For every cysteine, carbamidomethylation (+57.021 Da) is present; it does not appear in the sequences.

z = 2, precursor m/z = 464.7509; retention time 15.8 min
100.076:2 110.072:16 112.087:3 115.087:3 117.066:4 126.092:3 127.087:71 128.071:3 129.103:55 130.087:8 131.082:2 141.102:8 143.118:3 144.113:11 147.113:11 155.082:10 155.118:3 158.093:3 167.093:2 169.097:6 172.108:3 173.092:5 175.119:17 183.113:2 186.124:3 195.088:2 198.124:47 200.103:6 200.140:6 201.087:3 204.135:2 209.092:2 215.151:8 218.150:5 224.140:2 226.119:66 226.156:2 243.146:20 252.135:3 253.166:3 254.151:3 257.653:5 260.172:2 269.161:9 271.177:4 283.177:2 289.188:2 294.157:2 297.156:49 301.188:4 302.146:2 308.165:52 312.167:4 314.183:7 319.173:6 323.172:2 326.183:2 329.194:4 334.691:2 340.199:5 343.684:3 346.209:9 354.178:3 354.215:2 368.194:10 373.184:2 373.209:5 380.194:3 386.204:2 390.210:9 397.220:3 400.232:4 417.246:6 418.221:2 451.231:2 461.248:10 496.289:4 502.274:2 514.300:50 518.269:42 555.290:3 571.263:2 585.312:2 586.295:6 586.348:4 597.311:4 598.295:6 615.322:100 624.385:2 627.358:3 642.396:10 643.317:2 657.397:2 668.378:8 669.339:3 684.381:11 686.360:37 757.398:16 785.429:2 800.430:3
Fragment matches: 175.119: y1 +R, 319.173: y3 +GS, 390.210: y4 +A, 461.248: y5 +A, 518.269: y6 +G, 615.322: y7 +P, 308.165: y7(2+), 686.360: y8 +A, 343.684: y8(2+), 757.398: y9 +A, 172.108: b1 +[+43.0058]-K, 243.146: b2 +A, 314.183: b3 +A, 158.093: y1-NH3, 302.146: y3-NH3, 373.184: y4-NH3, 597.311: y7-H2O, 598.295: y7-NH3, 669.339: y8-NH3, 226.119: b2-NH3, 297.156: b3-NH3, 451.231: b5-NH3, 144.113: a1, 215.151: a2, 127.087: internal PG-CO, 141.102: internal AP-CO, 155.082: internal PG, 169.097: internal AP, 200.103: internal GAA, 354.178: internal PGAAG, 112.087: Imm-R-NH3
Likeliest peptide: [+43.0058]-KAAPGAAGSR - 99%
Formula: C37H65N15O13 | Mass error: -1.5 ppm | From protein: Histone H1.10 (H1-10, Q92522) | Taxon: Homo sapiens | Order not fixed by the main ion series: G8-S9

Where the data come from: organism=Homo sapiens. Experimental condition: clinical group: histologically normal; time: adult; material: CD4+ T cells; extract: SDS-PAGE gel protein fractionation; method: gel fractionation, LTQ Orbitrap Velos; fraction: 08. Digest: trypsin. Acquired with HCD fragmentation.